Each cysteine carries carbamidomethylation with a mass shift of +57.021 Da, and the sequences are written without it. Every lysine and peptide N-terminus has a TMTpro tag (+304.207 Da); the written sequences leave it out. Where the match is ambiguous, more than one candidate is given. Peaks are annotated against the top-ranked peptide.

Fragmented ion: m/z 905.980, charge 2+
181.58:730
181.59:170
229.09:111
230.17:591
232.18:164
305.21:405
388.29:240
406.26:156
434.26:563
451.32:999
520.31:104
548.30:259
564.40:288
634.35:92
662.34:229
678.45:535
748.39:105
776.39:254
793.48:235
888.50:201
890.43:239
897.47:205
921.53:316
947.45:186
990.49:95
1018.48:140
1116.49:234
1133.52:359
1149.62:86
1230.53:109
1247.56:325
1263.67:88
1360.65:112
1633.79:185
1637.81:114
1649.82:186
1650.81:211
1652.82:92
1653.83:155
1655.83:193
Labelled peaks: y1 +K at 451.32 | y2 +I at 564.40 | y3 +N at 678.45 | y4 +D at 793.48 | y6 +GA at 921.53 | y8 +NN at 1149.62 | y9 +N at 1263.67 | b1 +E at 434.26 | b2 +N at 548.30 | b3 +N at 662.34 | b4 +N at 776.39 | b5 +N at 890.43 | b6 +G at 947.45 | b7 +A at 1018.48 | b8 +D at 1133.52 | b9 +N at 1247.56 | b10 +I at 1360.65 | b8-NH3 at 1116.49 | b9-NH3 at 1230.53 | a1 at 406.26 | a2 at 520.31 | a3 at 634.35 | a4 at 748.39 | a7 at 990.49 | precursor-NH3++ at 897.47 | int(NN) at 229.09 | cleaved tag at 305.21
Hits:
- ENNNNGADNIK 0.99
PTMs: only the fixed ones
Formula: C62[13C]14H125N19[15N]4O27
Protein match: DNA-binding chaperone, putative (PF3D7_1216900, Q8I5N9)
Residues the ladder does not order: none

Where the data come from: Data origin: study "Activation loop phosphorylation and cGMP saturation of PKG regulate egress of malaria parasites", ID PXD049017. Organism(s): Plasmodium falciparum 3D7. Saponin-lysed schizonts, urea extraction, LysC/trypsin digestion, TMTpro 18-plex labelling, SMOAC (TiO2 and Fe-NTA) phosphopeptide enrichment, high-pH reversed-phase fractionation; nanoLC on 50 cm EASY-Spray column, Orbitrap DDA with HCD MS2 and SPS MS3. Sample conditions: strain: 3D7; material: schizonts; treatment: compound 2 for 2 h then washout for 15 min; extract: phosphopeptides (SMOAC TiO2 and Fe-NTA), high pH reversed-phase fraction; tmt mix: PKG-GFP control, pkg T695A and pkg T695E lines (rapamycin treated), 3 biological x 2 technical replicates; fraction: 4. Proteins were digested with trypsin. Spectra were recorded on Orbitrap Eclipse using HCD fragmentation.